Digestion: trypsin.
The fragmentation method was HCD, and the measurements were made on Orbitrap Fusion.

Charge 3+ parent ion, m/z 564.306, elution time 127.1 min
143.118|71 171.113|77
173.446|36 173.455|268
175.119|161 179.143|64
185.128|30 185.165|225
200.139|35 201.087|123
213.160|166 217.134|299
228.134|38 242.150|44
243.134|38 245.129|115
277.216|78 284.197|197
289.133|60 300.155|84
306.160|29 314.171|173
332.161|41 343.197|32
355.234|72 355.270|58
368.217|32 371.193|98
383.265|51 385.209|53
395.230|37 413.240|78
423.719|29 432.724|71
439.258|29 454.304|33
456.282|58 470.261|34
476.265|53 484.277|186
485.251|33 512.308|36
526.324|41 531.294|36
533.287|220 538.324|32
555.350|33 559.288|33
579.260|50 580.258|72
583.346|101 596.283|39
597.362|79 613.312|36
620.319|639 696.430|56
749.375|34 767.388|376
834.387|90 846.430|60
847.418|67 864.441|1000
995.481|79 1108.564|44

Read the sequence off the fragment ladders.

Precursor at m/z 564.306 and 3+, hence neutral mass 1689.896 Da.

Take water plus a proton (19.018) as the start and read the y series from the C-terminus:
y1 175.119: +156.101 = R
y2 306.160: +131.041 = M
y4 476.265: +170.105 = tentatively A + V, or G + L/I, order unknown
y5 533.287: +57.022 = G
y6 620.319: +87.032 = S
y7 767.388: +147.069 = F
y8 864.441: +97.053 = P
y9 995.481: +131.040 = M
y10 1108.564: +113.083 = L/I
From the final y ion to the full peptide (MH+): 582.34 = residues left unassigned

b ladder from the N-terminus, baseline proton = 1.007:
b2 213.160: +212.153 = tentatively L/I + V, order unknown
b3 284.197: +71.037 = A
b4 383.265: +99.068 = V
b5 454.304: +71.039 = A
b6 583.346: +129.042 = E
b7 696.430: +113.084 = L/I

So far the sequence reads [gap 212.153]AVAELMPFSG[gap 170.105]MR, with masses in place of the unread parts. Leu and Ile weigh the same, so both are written L.

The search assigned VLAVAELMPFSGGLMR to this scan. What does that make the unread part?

212.153 = VL (calculated 212.152)
170.105 = GL (calculated 170.106)
Total: 1689.895 Da calculated, 1689.896 Da from the precursor.

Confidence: 99%
Peak identities: 864.44 y8, 620.32 y6, 767.39 y7, 217.13 int. PF-CO, 185.17 a2, 533.29 y5, 284.20 b3, 314.17 int. AEL, 213.16 b2, 175.12 y1, 201.09 int. AE, 245.13 int. PF, 583.35 b6, 371.19 int. AVAE, 300.16 int. VAE, 995.48 y9, 413.24 int. VAEL, 171.11 int. AV, 355.23 int. LAVA, 143.12 int. AV-CO, 432.72 y8^2, 847.42 y8-NH3, 289.13 y2-NH3, 846.43 y8-H2O, 355.27 a4, 696.43 b7, 476.27 y4, 383.27 b4, 242.15 int. AVA, 1108.56 y10, 332.16 int. PFS, 243.13 int. EL, 228.13 int. GGL, 749.38 y7-H2O, 555.35 a6, 454.30 b5, 559.29 int. PFSGGL, 185.13 int. LA, 306.16 y2, 423.72 y8-H2O^2